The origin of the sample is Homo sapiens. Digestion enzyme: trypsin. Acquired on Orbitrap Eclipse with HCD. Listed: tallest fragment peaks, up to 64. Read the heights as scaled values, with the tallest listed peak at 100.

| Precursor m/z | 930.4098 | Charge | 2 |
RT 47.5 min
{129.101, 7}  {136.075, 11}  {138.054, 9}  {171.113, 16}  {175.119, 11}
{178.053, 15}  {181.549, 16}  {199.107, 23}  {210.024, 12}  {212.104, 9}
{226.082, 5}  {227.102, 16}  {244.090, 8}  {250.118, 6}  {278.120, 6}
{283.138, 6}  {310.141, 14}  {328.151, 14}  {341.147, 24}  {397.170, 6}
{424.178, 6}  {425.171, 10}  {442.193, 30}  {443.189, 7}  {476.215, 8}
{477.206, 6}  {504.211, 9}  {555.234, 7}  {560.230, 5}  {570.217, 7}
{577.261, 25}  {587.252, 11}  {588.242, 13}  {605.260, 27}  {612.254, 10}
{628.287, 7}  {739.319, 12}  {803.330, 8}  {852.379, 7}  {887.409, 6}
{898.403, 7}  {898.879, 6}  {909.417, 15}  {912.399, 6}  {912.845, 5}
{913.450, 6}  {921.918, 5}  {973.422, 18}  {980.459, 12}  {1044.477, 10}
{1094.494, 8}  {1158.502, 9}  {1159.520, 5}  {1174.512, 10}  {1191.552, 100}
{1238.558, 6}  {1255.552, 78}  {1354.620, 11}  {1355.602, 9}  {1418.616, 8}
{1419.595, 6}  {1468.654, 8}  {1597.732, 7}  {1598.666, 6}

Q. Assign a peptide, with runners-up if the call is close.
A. TPENYPNAGLTM(ox)NYCR
How sure: 0.99

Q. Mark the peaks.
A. 136.075 [imm. Y]; 171.113 [a2]; 175.119 [y1]; 199.107 [b2]; 212.104 [int(PN)]; 227.102 [int(PE)]; 283.138 [int(PNA)]; 310.141 [b3-H2O]; 328.151 [b3]; 341.147 [int(PEN)]; 424.178 [b4-H2O]; 425.171 [b4-NH3]; 442.193 [b4]; 476.215 [int(LTM(ox)N)]; 504.211 [int(PENY)]; 555.234 [y4]; 577.261 [a5]; 587.252 [b5-H2O]; 605.260 [b5]; 628.287 [y11^2]; 739.319 [y6-CH4SO]; 898.403 [precursor-CH4SO^2]; 973.422 [y8]; 980.459 [y9-CH4SO]; 1158.502 [y10]; 1191.552 [y11-CH4SO]; 1255.552 [y11]; 1354.620 [y12-CH4SO]; 1418.616 [y12]; 1468.654 [y13-CH4SO]

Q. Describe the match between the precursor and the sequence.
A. The error is +3.9 ppm relative to the theoretical m/z of 930.4062.

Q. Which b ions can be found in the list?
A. b2, b3, b4 and b5.